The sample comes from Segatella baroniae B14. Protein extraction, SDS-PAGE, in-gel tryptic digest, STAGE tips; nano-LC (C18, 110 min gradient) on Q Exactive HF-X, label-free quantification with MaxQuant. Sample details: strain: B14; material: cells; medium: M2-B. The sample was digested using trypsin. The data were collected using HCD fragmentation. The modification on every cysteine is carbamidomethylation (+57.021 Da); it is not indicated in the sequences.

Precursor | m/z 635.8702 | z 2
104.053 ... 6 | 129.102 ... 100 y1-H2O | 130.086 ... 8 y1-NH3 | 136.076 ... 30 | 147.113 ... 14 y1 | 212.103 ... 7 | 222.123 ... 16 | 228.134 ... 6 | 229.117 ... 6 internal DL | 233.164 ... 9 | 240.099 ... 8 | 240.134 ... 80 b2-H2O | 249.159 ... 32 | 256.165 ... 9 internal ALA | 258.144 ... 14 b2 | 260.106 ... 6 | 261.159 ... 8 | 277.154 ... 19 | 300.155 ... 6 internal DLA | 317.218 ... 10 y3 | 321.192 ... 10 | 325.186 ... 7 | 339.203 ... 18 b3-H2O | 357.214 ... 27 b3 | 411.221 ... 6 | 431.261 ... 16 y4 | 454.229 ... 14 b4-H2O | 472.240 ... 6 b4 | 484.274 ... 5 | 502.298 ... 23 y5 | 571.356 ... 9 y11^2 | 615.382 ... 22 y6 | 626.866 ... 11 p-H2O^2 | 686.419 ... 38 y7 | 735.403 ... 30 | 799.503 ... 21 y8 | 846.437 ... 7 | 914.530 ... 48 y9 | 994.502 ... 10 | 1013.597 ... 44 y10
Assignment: EKVDLALANGLK
Match confidence: confident
PTMs: none | Elemental formula: C56H99N15O18 | Theoretical neutral mass: 1269.7293 Da | Mass error: -2.7 ppm | Explained intensity: 71% | Protein's organism: Segatella baroniae | Residues the ladder does not order: G10-L11